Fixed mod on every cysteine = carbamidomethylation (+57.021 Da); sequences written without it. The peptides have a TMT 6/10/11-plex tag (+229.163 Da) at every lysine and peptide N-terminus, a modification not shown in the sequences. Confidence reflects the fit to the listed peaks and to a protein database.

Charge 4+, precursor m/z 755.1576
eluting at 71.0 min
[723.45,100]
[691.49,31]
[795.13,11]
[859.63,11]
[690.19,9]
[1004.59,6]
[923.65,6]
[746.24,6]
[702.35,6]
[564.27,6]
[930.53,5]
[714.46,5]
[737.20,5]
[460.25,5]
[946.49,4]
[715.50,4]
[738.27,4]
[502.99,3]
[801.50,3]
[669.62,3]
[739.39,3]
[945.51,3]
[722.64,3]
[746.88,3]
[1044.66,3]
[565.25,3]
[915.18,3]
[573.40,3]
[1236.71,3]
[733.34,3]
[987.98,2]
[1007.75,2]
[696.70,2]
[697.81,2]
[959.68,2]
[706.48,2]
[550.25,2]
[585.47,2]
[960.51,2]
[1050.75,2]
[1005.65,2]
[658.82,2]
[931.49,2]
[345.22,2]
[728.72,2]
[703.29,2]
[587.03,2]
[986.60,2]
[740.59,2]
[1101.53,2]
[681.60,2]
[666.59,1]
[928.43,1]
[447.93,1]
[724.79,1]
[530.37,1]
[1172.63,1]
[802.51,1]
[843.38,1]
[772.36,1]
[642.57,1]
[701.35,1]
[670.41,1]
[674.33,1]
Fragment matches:
460.25  b2
502.99  y9++
573.40  b3
702.35  b4
703.29  b4 isotope
723.45  y6
795.13  y13++
801.50  b5
802.51  b5 isotope
859.63  y14++
923.65  y15++
930.53  b6
931.49  b6 isotope
1004.59  y9
1005.65  y9 isotope
1007.75  b14++
Candidates, best first:
1. ETLEVENQQEGGLKPLAQEHGPR 99%
Modifications: only the fixed ones
Elemental formula: C124[13C]8H215N35[15N]2O43
Error: +1.0 ppm
Measured neutral mass: 3016.601 Da
Order not fixed by the main ion series: E1-T2, N7-Q8, G11-K14, P15-A17, Q18-R23

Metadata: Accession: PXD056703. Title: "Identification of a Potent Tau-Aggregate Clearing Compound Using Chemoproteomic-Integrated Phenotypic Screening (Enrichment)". organism=Homo sapiens. Experimental condition: strain: SH-SY5Y; material: cell lysate; extract: streptavidin enrichment of probe-labelled proteins. Digestion was done with trypsin. Instrument = Orbitrap Fusion Lumos; fragmentation = CID. MS2 resolution: low (0.5 m/z tolerance).